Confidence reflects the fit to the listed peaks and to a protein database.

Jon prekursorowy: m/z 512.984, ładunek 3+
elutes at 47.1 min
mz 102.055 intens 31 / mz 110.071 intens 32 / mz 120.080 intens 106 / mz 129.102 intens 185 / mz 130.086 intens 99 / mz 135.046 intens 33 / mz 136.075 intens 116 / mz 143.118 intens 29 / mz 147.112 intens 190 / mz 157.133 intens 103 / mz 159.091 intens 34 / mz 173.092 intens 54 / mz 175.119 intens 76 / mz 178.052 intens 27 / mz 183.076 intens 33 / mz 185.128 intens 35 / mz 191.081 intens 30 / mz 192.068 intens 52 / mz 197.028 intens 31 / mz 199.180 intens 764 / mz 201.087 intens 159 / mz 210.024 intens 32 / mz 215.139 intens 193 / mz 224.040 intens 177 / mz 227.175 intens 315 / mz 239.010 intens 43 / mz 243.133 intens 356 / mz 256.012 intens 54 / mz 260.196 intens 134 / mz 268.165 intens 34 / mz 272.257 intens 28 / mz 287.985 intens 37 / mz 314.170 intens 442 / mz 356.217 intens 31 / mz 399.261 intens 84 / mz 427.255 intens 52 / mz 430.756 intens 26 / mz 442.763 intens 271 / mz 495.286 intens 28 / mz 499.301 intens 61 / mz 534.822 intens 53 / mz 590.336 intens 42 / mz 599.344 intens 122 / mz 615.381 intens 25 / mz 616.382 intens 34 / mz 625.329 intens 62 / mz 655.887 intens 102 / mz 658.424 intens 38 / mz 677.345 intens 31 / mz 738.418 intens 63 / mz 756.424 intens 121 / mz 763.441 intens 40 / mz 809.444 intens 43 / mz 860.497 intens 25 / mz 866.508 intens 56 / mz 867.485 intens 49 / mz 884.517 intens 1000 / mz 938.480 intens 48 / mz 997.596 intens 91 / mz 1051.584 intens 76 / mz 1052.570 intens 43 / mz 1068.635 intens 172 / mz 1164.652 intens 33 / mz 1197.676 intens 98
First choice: LLIEAIPERLELK (99%)
Calculated monoisotopic mass: 1535.9287 Da
Bonds covered: 8 of 12
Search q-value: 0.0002
Order not fixed by the main ion series: P7-E8, R9-E11
Peaks accounted for:
mz 102.055 intens 31 = immonium E / mz 110.071 intens 32 = unassigned / mz 120.080 intens 106 = unassigned / mz 129.102 intens 185 = y1-H2O / mz 130.086 intens 99 = y1-NH3 / mz 135.046 intens 33 = unassigned / mz 136.075 intens 116 = unassigned / mz 143.118 intens 29 = unassigned / mz 147.112 intens 190 = y1 / mz 157.133 intens 103 = int AI-CO / mz 159.091 intens 34 = unassigned / mz 173.092 intens 54 = int EA-CO / mz 175.119 intens 76 = unassigned / mz 178.052 intens 27 = unassigned / mz 183.076 intens 33 = int EA-H2O / mz 185.128 intens 35 = int AI / mz 191.081 intens 30 = unassigned / mz 192.068 intens 52 = unassigned / mz 197.028 intens 31 = unassigned / mz 199.180 intens 764 = a2 / mz 201.087 intens 159 = int EA / mz 210.024 intens 32 = unassigned / mz 215.139 intens 193 = int IE-CO / mz 224.040 intens 177 = unassigned / mz 227.175 intens 315 = b2 / mz 239.010 intens 43 = unassigned / mz 243.133 intens 356 = int IE / mz 256.012 intens 54 = unassigned / mz 260.196 intens 134 = y2 / mz 268.165 intens 34 = unassigned / mz 272.257 intens 28 = unassigned / mz 287.985 intens 37 = unassigned / mz 314.170 intens 442 = int IEA / mz 356.217 intens 31 = int LIE / mz 399.261 intens 84 = unassigned / mz 427.255 intens 52 = int LIEA / mz 430.756 intens 26 = unassigned / mz 442.763 intens 271 = y7²⁺ / mz 495.286 intens 28 = unassigned / mz 499.301 intens 61 = y8²⁺ / mz 534.822 intens 53 = y9²⁺ / mz 590.336 intens 42 = y10-H2O²⁺ / mz 599.344 intens 122 = y10²⁺ / mz 615.381 intens 25 = unassigned / mz 616.382 intens 34 = unassigned / mz 625.329 intens 62 = int PERLE / mz 655.887 intens 102 = y11²⁺ / mz 658.424 intens 38 = y5 / mz 677.345 intens 31 = unassigned / mz 738.418 intens 63 = unassigned / mz 756.424 intens 121 = unassigned / mz 763.441 intens 40 = unassigned / mz 809.444 intens 43 = unassigned / mz 860.497 intens 25 = unassigned / mz 866.508 intens 56 = y7-H2O / mz 867.485 intens 49 = y7-NH3 / mz 884.517 intens 1000 = y7 / mz 938.480 intens 48 = unassigned / mz 997.596 intens 91 = y8 / mz 1051.584 intens 76 = unassigned / mz 1052.570 intens 43 = unassigned / mz 1068.635 intens 172 = y9 / mz 1164.652 intens 33 = unassigned / mz 1197.676 intens 98 = y10

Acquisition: Digestion: trypsin. Instrument used: Q Exactive HF.